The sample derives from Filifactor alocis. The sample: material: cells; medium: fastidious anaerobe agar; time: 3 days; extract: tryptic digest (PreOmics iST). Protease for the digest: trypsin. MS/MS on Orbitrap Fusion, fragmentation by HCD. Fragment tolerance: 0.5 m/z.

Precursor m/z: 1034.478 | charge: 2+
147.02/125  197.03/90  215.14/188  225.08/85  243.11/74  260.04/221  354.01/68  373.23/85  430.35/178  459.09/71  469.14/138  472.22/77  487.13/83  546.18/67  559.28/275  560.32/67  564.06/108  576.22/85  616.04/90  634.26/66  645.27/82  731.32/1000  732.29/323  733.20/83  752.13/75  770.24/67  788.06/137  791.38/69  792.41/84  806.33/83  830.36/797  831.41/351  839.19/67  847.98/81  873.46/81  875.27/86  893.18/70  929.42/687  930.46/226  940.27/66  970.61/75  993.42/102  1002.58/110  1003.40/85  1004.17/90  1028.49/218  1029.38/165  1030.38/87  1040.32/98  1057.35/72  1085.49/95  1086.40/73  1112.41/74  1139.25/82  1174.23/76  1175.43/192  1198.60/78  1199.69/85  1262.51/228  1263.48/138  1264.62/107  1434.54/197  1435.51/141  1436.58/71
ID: EIEDM[+15.9949]GDSM[+15.9949]VVVGDEGIIK
Estimated confidence: 0.99
Chemical formula: C85H142N20O35S2; Calculated mass: 2066.9388 Da; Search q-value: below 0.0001; Protein: DAK2 domain fusion protein YloV (HMPREF0389_00868, D6GQ93); Position in protein: 255-273; Organism: Filifactor alocis; Neutral mass: 2066.941 Da; Residues whose order the peaks leave open: E1-D4, G6-D7, G13-D14
Assignments: y1 147.02, y2 260.04, y3 373.23, y4 430.35, y5 559.28, y7 731.32, y8 830.36, y9 929.42, y10 1028.49, y11 1175.43, y12 1262.51, y14 1434.54, y15^2+ 791.38, b4 487.13, b5 634.26, b7 806.33, b8 893.18, b9 1040.32, b10 1139.25, b2-H2O 225.08, b3-H2O 354.01, b4-H2O 469.14, b5-H2O 616.04, b7-H2O 788.06, b8-H2O 875.27, a2 215.14, a4 459.09, y5 iso1 560.32, y7 iso1 732.29, y8 iso1 831.41, y9 iso1 930.46, y10 iso1 1029.38, y12 iso1 1263.48, y14 iso1 1435.51